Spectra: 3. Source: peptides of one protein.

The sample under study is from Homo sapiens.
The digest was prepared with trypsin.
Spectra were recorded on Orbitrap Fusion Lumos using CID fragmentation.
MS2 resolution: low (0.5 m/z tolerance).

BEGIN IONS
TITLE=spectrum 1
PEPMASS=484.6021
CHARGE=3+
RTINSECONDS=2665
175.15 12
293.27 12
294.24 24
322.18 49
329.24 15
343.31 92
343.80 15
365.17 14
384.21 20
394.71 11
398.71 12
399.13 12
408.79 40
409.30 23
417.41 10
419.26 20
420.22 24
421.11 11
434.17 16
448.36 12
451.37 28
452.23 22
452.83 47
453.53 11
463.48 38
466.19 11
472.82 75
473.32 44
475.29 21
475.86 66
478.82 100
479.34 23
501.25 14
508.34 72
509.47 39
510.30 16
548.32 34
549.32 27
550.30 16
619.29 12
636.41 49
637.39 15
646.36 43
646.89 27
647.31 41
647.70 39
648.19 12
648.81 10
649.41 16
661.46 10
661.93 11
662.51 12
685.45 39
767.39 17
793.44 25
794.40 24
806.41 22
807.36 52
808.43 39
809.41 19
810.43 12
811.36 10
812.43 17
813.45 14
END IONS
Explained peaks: [(478.82, "parent-18^3"), (343.31, "b3^2"), (472.82, "b5^2"), (508.34, "y2"), (636.41, "y3"), (452.83, "y5^2"), (408.79, "b4^2"), (685.45, "b3"), (548.32, "b2"), (451.37, "y1"), (384.21, "y4^2"), (767.39, "y4"), (434.17, "b1"), (637.39, "y3 isotope")]
Candidate sequences:
- [TMTpro]-ENHMQGK[TMTpro] | 0.99

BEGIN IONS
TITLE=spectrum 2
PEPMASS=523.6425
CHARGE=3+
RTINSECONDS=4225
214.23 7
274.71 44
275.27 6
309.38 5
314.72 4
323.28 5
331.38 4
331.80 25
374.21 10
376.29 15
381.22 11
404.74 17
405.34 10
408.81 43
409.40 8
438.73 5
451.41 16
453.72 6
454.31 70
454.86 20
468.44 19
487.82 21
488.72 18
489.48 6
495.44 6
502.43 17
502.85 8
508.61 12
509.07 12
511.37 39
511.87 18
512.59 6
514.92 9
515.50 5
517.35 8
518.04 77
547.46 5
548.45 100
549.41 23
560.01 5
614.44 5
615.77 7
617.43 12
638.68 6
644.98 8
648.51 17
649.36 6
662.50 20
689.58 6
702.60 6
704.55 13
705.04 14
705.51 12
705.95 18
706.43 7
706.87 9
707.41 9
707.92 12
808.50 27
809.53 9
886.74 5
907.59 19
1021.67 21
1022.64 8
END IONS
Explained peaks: [(548.45, "y2"), (518.04, "parent-18^3"), (454.31, "b5^2"), (274.71, "y2^2"), (808.50, "b4"), (331.80, "y3^2"), (1021.67, "b6"), (662.50, "y3"), (907.59, "b5"), (404.74, "b4^2"), (648.51, "b3"), (451.41, "y1"), (381.22, "y4^2"), (809.53, "b4 isotope"), (1022.64, "b6 isotope"), (649.36, "b3 isotope"), (560.01, "b7^2")]
Candidate sequences:
- [TMTpro]-MIVC[Carbamidomethyl]VNPK[TMTpro] | 0.99

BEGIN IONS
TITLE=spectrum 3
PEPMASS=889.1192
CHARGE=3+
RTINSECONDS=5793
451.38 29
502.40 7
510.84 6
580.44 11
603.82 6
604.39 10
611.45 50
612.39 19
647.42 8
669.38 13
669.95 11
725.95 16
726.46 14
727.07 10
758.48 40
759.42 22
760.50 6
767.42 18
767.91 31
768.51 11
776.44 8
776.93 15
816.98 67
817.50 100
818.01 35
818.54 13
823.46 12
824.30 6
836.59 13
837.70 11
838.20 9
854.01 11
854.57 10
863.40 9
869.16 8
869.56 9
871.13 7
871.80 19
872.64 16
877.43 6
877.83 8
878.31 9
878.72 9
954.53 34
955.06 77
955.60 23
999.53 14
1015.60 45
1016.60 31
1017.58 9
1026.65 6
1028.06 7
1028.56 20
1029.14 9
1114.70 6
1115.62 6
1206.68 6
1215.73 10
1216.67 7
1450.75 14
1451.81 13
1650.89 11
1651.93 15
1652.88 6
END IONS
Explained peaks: [(816.98, "b12-18^2"), (611.45, "y2"), (1015.60, "y5"), (758.48, "y3"), (954.53, "b14^2"), (1016.60, "y5 isotope"), (451.38, "y1"), (759.42, "y3 isotope"), (612.39, "y2 isotope"), (767.42, "b11-18^2"), (725.95, "b10^2"), (1450.75, "b10"), (669.38, "b9^2"), (1451.81, "b10 isotope"), (823.46, "y11^2"), (1650.89, "b12"), (1215.73, "y7"), (869.56, "y4-18"), (647.42, "b3"), (776.44, "b11^2"), (1216.67, "y7 isotope"), (1028.06, "b15^2"), (1114.70, "y6"), (603.82, "b8^2"), (510.84, "b6^2"), (1206.68, "b8")]
Candidate sequences:
- [TMTpro]-QVDPEFADMITVQEFC[Carbamidomethyl]K[TMTpro] | 0.99

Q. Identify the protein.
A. Kinesin-like protein KIF23 (KIF23, Q02241).

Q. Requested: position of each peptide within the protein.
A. QVDPEFADMITVQEFCK (190-206), MIVCVNPK (409-416), ENHMQGK (537-543).

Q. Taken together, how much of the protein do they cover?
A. Covered residues: 32/960 (3%).